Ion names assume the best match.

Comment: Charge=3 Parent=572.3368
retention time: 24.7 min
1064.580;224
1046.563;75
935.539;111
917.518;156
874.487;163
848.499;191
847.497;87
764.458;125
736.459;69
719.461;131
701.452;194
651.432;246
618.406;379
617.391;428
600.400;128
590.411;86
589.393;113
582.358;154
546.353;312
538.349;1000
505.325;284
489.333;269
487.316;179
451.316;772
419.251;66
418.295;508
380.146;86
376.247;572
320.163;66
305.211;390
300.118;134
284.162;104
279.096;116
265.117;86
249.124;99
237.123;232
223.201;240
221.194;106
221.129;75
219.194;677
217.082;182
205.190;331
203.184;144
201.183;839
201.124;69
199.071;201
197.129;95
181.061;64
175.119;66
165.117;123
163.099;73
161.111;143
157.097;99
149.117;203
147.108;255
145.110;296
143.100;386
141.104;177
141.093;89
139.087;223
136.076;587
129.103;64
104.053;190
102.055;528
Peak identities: 451.32 -> y1; 538.35 -> y2; 651.43 -> y3; 418.30 -> b1; 505.33 -> b2; 618.41 -> b3; 719.46 -> b4; 848.50 -> b5; 935.54 -> b6; 1064.58 -> b7; 487.32 -> b2-H2O; 600.40 -> b3-H2O; 701.45 -> b4-H2O; 917.52 -> b6-H2O; 1046.56 -> b7-H2O; 590.41 -> a3; 102.06 -> E immonium; 305.21 -> cleaved tag
ID: [iTRAQ8plex]-LSLTESEISK[iTRAQ8plex]
Reliability: almost certain, 99%
Mods: an iTRAQ 8-plex tag on the N-terminus and an iTRAQ 8-plex tag on K10
Calculated monoisotopic mass: 1713.9974 Da
Share of listed intensity explained: 38%
Bonds covered: 9 of 9
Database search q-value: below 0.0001
Source protein: Core histone macro-H2A (A0A3Q1GRN5)
Location: 195-204

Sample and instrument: The sample material stems from Acanthochromis polyacanthus. The sample: material: whole brain; time: juvenile, 5 weeks old; extract: protein, tryptic peptides, SCX fractionated; mixed channels: control and elevated CO2 (short-term, long-term, inter-generational) for sensitive and tolerant parental phenotypes. Peptides were produced with trypsin as the protease. Tandem mass spectra were obtained on Q Exactive HF.